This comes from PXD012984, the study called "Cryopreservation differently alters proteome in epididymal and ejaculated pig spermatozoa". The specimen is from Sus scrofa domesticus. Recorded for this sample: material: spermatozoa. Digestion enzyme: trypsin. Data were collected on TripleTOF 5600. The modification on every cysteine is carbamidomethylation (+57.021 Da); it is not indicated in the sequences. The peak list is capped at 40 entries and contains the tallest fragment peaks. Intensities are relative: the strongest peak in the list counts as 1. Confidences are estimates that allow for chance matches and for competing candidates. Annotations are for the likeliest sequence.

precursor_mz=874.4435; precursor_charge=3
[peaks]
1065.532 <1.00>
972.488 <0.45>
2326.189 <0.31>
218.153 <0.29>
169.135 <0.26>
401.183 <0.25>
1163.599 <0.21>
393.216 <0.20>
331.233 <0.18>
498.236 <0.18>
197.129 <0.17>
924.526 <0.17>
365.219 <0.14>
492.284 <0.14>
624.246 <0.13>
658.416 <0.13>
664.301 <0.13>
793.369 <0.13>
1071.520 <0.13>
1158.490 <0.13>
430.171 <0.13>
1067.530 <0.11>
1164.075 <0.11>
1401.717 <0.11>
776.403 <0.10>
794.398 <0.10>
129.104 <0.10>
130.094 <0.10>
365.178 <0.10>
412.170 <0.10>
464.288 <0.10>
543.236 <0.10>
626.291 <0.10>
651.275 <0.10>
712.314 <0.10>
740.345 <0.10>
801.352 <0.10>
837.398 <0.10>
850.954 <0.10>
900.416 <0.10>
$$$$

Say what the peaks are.
218.153 -> y2 +AK, 331.233 -> y3 +I, 658.416 -> y6 +DIV, 924.526 -> y8 +HE, 1401.717 -> y12, 794.398 -> y14++ +GE, 850.954 -> y15++ +L, 972.488 -> y17++ +DQ, 1065.532 -> y18++ +W, 2326.189 -> y20 +PV, 1163.599 -> y20++, 393.216 -> b4, 492.284 -> b5 +V, 129.104 -> y1-H2O, 197.129 -> a2, 365.219 -> a4, 464.288 -> a5, 401.183 -> int(VWD), 498.236 -> int(PVWD)

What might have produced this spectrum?
[-17.0265]-QLAPVWDQLGEAYKDHEDIVIAK [firm, 99%]

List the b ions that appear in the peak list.
b4 and b5.

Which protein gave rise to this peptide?
Protein disulfide-isomerase (P4HB, A0A8D1DZH8), residues 402 to 424 (not unique: other genes encoding it, 1).